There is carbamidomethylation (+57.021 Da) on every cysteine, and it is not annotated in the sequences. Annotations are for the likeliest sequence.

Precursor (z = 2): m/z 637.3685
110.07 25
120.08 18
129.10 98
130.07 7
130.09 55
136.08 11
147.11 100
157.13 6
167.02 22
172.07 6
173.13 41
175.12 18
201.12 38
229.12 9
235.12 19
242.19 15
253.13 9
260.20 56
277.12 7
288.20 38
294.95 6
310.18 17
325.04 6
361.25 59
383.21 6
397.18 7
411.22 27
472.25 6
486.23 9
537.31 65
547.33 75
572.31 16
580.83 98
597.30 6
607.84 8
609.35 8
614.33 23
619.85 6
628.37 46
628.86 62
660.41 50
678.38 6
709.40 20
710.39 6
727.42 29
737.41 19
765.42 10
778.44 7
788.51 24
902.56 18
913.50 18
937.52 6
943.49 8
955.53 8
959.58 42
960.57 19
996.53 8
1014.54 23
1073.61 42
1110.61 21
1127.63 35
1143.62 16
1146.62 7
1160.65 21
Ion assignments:
147.11	y1
580.83	y10++
129.10	y1-H2O
547.33	y4
537.31	y9++
628.86	p-NH3++
361.25	y3
260.20	y2
130.09	y1-NH3
660.41	y5
628.37	p-H2O++
1073.61	y9
959.58	y8
173.13	a2
201.12	b2
1127.63	b10
727.42	b7
788.51	y6
614.33	b6
1014.54	b9
1160.65	y10
1110.61	b10-NH3
709.40	b7-H2O
913.50	b8
902.56	y7
572.31	y10-NH3++
1143.62	y10-NH3
242.19	y2-H2O
486.23	b5
996.53	b9-H2O
710.39	b7-NH3
172.07	int NG
597.30	b6-NH3
Assignment: ISNGNKIWTLK
Match confidence: high, 99%
Runners-up: none found
Molecular formula: C58H96N16O16
Monoisotopic mass: 1272.7190 Da
Precursor error: +2.7 ppm
Matched intensity: 77%
Backbone bonds with an ion: 10 of 10
Protein: 1-acylglycerol-3-phosphate O-acyltransferase ABHD5 (ABHD5, Q8WTS1)
Organism: Homo sapiens
Residues whose order the peaks leave open: none

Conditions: The sample under study is from Homo sapiens. The protein sample was treated with trypsin for digestion. The technique used to fragment the peptides was HCD.